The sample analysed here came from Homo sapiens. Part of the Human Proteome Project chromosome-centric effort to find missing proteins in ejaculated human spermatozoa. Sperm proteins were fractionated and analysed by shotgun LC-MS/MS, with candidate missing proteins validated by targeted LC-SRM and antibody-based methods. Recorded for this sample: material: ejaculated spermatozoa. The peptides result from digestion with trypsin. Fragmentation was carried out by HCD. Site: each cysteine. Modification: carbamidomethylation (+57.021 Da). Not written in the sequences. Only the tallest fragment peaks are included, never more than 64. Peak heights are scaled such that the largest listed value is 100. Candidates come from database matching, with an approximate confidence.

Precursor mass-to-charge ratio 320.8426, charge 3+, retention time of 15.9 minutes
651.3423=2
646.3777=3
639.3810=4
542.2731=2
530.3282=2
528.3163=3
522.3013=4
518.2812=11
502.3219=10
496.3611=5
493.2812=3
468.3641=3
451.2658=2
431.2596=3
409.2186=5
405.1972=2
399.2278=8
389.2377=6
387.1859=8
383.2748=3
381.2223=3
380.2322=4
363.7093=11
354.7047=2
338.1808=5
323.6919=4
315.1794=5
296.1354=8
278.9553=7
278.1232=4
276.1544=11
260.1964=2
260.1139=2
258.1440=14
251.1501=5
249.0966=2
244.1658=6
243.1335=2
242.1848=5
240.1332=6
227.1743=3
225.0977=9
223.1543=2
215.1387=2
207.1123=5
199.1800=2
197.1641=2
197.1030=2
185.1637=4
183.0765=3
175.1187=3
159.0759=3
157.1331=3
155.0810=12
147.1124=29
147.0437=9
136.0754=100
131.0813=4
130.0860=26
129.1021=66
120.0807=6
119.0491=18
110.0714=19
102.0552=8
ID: YASHLLEK
Probability correct: 0.99
Mods: none | Molecular formula: C44H69N11O13 | Precursor error: -1.7 ppm | Intensity explained: 70% | Source protein: WD repeat-containing protein 35 (WDR35, Q9P2L0) | Measured neutral mass: 959.506 Da | Residues whose order the peaks leave open: none
Peak annotations:
651.3423=2 [unassigned]
646.3777=3 [unassigned]
639.3810=4 [y(5)]
542.2731=2 [unassigned]
530.3282=2 [unassigned]
528.3163=3 [unassigned]
522.3013=4 [unassigned]
518.2812=11 [unassigned]
502.3219=10 [y(4)]
496.3611=5 [unassigned]
493.2812=3 [unassigned]
468.3641=3 [unassigned]
451.2658=2 [int SHLL]
431.2596=3 [unassigned]
409.2186=5 [int ASHL]
405.1972=2 [unassigned]
399.2278=8 [y(7)²⁺]
389.2377=6 [y(3)]
387.1859=8 [unassigned]
383.2748=3 [unassigned]
381.2223=3 [unassigned]
380.2322=4 [unassigned]
363.7093=11 [y(6)²⁺]
354.7047=2 [y(6)-H2O²⁺]
338.1808=5 [int SHL]
323.6919=4 [unassigned]
315.1794=5 [unassigned]
296.1354=8 [int ASH]
278.9553=7 [unassigned]
278.1232=4 [int ASH-H2O]
276.1544=11 [y(2)]
260.1964=2 [unassigned]
260.1139=2 [unassigned]
258.1440=14 [y(2)-H2O]
251.1501=5 [int HL]
249.0966=2 [unassigned]
244.1658=6 [unassigned]
243.1335=2 [int LE]
242.1848=5 [unassigned]
240.1332=6 [unassigned]
227.1743=3 [int LL]
225.0977=9 [int SH]
223.1543=2 [int HL-CO]
215.1387=2 [int LE-CO]
207.1123=5 [a(2)]
199.1800=2 [int LL-CO]
197.1641=2 [unassigned]
197.1030=2 [int SH-CO]
185.1637=4 [unassigned]
183.0765=3 [unassigned]
175.1187=3 [unassigned]
159.0759=3 [int AS]
157.1331=3 [unassigned]
155.0810=12 [unassigned]
147.1124=29 [y(1)]
147.0437=9 [unassigned]
136.0754=100 [Imm-Y]
131.0813=4 [int AS-CO]
130.0860=26 [y(1)-NH3]
129.1021=66 [y(1)-H2O]
120.0807=6 [unassigned]
119.0491=18 [unassigned]
110.0714=19 [Imm-H]
102.0552=8 [Imm-E]